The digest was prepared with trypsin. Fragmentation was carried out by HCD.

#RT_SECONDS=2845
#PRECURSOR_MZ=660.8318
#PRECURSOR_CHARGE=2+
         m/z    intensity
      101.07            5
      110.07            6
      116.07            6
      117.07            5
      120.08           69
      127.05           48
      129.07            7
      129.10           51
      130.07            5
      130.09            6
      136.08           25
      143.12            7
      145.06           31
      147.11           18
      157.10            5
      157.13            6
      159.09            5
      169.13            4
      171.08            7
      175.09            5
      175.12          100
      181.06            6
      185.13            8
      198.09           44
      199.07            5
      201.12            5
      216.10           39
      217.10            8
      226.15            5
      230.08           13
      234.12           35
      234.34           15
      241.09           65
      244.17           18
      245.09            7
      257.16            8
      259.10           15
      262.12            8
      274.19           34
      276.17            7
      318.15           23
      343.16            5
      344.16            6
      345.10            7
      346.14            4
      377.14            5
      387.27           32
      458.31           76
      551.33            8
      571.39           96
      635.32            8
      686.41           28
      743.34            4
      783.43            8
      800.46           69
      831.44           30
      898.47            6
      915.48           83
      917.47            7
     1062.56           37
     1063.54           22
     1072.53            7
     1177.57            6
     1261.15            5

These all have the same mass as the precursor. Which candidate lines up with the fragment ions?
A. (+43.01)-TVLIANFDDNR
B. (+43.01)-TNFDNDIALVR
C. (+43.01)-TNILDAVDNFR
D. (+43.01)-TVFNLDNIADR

Candidate B: (+43.01)-TNFDNDIALVR. Number of matched b and y ions: 3 for A, 11 for B, 4 for C and 2 for D.

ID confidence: 0.99
Annotation: 117.07 (a1) | 120.08 (immonium F) | 145.06 (b1) | 157.13 (int(IA-CO)) | 175.12 (y1) | 185.13 (int(IA)) | 230.08 (int(DN)) | 234.12 (int(NF-CO)) | 241.09 (b2-H2O) | 257.16 (y2-NH3) | 259.10 (b2) | 262.12 (int(NF)) | 274.19 (y2) | 343.16 (int(NDI)) | 345.10 (int(DND)) | 377.14 (int(NFD)) | 387.27 (y3) | 458.31 (y4) | 571.39 (y5) | 686.41 (y6) | 783.43 (y7-NH3) | 800.46 (y7) | 898.47 (y8-NH3) | 915.48 (y8) | 1062.56 (y9)